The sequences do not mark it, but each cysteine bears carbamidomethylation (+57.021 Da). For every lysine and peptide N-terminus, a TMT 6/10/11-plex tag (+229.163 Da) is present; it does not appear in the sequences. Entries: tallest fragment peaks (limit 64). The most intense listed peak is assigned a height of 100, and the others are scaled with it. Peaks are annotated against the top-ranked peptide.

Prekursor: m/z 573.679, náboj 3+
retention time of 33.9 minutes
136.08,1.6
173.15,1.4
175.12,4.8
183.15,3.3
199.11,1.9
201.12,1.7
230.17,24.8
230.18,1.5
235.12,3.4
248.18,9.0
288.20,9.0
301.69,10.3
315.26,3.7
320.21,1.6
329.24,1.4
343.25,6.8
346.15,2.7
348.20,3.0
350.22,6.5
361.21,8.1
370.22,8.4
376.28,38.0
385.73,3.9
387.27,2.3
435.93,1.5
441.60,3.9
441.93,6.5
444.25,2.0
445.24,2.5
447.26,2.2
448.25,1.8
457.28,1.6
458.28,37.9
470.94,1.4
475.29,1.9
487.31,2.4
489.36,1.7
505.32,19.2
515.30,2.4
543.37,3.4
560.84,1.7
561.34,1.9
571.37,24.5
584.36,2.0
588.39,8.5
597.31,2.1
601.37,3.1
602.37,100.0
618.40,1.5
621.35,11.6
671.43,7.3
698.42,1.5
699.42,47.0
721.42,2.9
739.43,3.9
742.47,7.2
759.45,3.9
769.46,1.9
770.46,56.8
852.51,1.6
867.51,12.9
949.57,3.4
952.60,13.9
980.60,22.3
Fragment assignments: 602.37 (y3+) | 770.46 (b5+) | 699.42 (b4+) | 376.28 (y1+) | 458.28 (b2+) | 230.17 (cleaved tag) | 571.37 (b3+) | 980.60 (b7+) | 505.32 (y2+) | 952.60 (a7+) | 867.51 (b6+) | 301.69 (y3++) | 370.22 (y4++) | 361.21 (y4-H2O++) | 671.43 (a4+) | 742.47 (a5+) | 343.25 (b1+) | 739.43 (y4+) | 315.26 (a1+) | 543.37 (a3+) | 235.12 (int HP) | 949.57 (y6+) | 348.20 (int PLH) | 721.42 (y4-H2O+) | 487.31 (y2-H2O+) | 584.36 (y3-H2O+) | 475.29 (y6++) | 852.51 (y5+)
Candidates:
1) LDIQAPLHPEK - 0.99
Modified residues: only the fixed ones
Calculated monoisotopic mass: 1718.0133 Da
Bond coverage: 10 of 10
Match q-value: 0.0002
Residues the ladder does not order: none

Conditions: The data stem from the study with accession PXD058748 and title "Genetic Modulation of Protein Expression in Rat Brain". Species sampled: Rattus norvegicus. enzyme=trypsin. Precursors were fragmented using HCD; instrument: Orbitrap Fusion.